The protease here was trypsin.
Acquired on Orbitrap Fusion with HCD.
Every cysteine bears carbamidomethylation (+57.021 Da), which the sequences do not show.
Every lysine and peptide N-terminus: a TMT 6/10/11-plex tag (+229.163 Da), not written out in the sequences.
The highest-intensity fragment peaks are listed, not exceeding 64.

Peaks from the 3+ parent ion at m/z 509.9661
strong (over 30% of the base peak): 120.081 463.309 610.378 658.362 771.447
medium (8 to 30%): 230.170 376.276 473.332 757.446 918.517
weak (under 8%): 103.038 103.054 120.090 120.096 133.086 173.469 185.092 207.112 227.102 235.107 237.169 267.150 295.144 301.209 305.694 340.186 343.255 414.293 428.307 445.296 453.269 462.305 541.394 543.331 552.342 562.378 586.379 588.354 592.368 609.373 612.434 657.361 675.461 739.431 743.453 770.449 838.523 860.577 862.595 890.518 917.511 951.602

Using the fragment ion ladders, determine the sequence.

For the precursor at m/z 509.9661 in charge state 3+, the neutral mass is 1526.876 Da.

In the y series, reading runs from the C-terminus and begins at water plus a proton (19.018):
y1 376.276: +357.258 = K(+229.16)
y2 463.309: +87.033 = S
y3 610.378: +147.069 = F
y4 757.446: +147.068 = F
Step from the final y ion to the whole peptide (MH+): 770.44 = an unread stretch

Beginning at a proton (1.007), read the b ions from the N-terminus:
b1 301.209: +300.202 = A with the terminal +229.16
b2 414.293: +113.084 = L/I
b3 543.331: +129.038 = E
b4 658.362: +115.031 = D
b5 771.447: +113.085 = L/I
b6 918.517: +147.070 = F
Step from the final b ion to the whole peptide (MH+ - H2O): 591.36 = an unread stretch

The assignment is AIEDLFFSK, and calculation gives its mass as 1526.875 Da. Caveat: nothing in these steps tells L from I.

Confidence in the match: 0.99
Fragment ions: 120.081 (imm(F)), 207.112 (internal FS-28), 230.170 (tag ion), 235.107 (internal FS), 267.150 (internal FF-28), 295.144 (internal FF), 301.209 (b1), 305.694 (y3^2), 376.276 (y1), 414.293 (b2), 445.296 (y2-18), 463.309 (y2), 543.331 (b3), 592.368 (y3-18), 610.378 (y3), 658.362 (b4), 739.431 (y4-18), 743.453 (a5), 757.446 (y4), 771.447 (b5), 890.518 (a6), 918.517 (b6)